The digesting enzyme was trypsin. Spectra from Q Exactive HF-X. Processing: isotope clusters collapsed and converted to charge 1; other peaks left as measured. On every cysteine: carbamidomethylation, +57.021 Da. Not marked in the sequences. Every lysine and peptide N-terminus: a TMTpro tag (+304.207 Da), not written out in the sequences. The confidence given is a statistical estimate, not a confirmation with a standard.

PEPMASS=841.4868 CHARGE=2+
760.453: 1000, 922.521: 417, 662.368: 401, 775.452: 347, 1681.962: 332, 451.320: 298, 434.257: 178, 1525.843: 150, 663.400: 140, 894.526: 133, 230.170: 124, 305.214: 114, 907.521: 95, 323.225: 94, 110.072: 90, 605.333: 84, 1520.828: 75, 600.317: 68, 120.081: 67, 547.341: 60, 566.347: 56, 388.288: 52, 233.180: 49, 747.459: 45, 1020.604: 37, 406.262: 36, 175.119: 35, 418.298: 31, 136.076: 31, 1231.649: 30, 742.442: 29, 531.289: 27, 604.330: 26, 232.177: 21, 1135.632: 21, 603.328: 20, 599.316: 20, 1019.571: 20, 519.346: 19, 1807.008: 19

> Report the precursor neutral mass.
M = (m/z − 1.00728) × 2 = 1680.959 Da.

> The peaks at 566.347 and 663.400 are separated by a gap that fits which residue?
Gap of 97.053 observed, consistent with residue mass 97.053 for proline (P).

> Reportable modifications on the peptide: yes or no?
Modifications to report: none.

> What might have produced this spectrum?
ELDLFPPDK (99%)

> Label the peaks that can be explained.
{"451.320": "y(1)", "566.347": "y(2)", "663.400": "y(3)", "760.453": "y(4)", "907.521": "y(5)", "1020.604": "y(6)", "1135.632": "y(7)", "434.257": "b(1)", "547.341": "b(2)", "662.368": "b(3)", "775.452": "b(4)", "922.521": "b(5)", "1019.571": "b(6)", "1231.649": "b(8)", "742.442": "y(4)-H2O", "406.262": "a(1)", "519.346": "a(2)", "747.459": "a(4)", "894.526": "a(5)", "1681.962": "precursor", "120.081": "Imm-F", "305.214": "intact tag"}

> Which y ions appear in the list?
y1, y2, y3, y4, y5, y6 and y7.

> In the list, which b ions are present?
b1, b2, b3, b4, b5, b6 and b8.

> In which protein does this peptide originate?
Ferrochelatase (LOC103066262, A0A9F2RE97), residues 103 to 111.